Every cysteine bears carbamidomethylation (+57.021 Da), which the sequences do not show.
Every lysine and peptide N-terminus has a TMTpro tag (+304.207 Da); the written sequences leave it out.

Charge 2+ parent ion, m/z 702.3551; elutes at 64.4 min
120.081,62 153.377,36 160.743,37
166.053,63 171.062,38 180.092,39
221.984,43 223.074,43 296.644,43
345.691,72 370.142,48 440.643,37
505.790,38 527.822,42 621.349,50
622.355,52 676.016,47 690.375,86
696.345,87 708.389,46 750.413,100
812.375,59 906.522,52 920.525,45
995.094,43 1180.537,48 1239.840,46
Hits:
* MSVQLGNFGM[Oxidation]: 99%
Modified residues: oxidation on M10; Molecular formula: C54[13C]7H99N13[15N]2O18S2; Explained intensity: 29%; Source protein: Asporin (ASPN, Q9BXN1); Protein positions: 371-380; Taxon: Homo sapiens; Measured neutral mass: 1402.696 Da
Explained peaks: F immonium (120.081); y1 (166.053); y2 (223.074); y3 (370.142); b3 (622.355); b4 (750.413); b6 (920.525)

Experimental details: This one is from Homo sapiens. Conditions of this sample: material: aortic valve leaflet; extract: guanidine HCl extract, glycopeptide enriched (HILIC-Z); multiplexed groups: control valve, noncalcified and calcified regions of diseased valve, pooled reference. Proteins were cut into peptides with trypsin. Acquisition details: instrument Orbitrap Ascend, fragmentation HCD.